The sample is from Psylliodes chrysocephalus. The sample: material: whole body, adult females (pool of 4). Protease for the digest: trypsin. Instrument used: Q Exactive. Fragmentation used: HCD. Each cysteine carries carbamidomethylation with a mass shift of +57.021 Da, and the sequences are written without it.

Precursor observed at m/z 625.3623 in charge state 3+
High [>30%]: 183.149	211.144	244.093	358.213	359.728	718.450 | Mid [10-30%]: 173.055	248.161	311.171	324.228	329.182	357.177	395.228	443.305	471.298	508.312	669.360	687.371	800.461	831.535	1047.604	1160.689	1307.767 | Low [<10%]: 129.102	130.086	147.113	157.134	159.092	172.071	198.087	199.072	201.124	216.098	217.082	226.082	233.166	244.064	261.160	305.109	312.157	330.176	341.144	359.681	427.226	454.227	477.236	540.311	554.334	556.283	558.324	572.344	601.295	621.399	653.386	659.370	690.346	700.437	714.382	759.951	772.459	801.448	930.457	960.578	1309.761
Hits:
1. GDAIPIFLSEIPLLFTK (confidence 0.99)
Modifications: none
Formula: C91H144N18O24
Precursor mass error: +2.7 ppm
Share of listed intensity explained: 82%
Taxon: Psylliodes chrysocephalus
Observed mass: 1873.065 Da
Peak identities:
mz,ion
129.10,y1-H2O
130.09,y1-NH3
147.11,y1
173.06,b2
183.15,internal-IP-CO
199.07,internal-SE-H2O
201.12,internal-LS
211.14,internal-IP
216.10,a3
217.08,internal-SE
226.08,b3-H2O
233.17,internal-IF-CO
244.09,b3
248.16,y2
261.16,internal-IF
324.23,internal-IPI
329.18,a4
357.18,b4
358.21,internal-PIF
359.73,y6^2+
395.23,y3
454.23,b5
471.30,internal-IPIF
477.24,internal-FLSE
508.31,y4
572.34,internal-PLLFT
621.40,y5
687.37,internal-PIFLSE
700.44,y6-H2O
714.38,b7
718.45,y6
831.54,y7
960.58,y8
1047.60,y9
1160.69,y10
1307.77,y11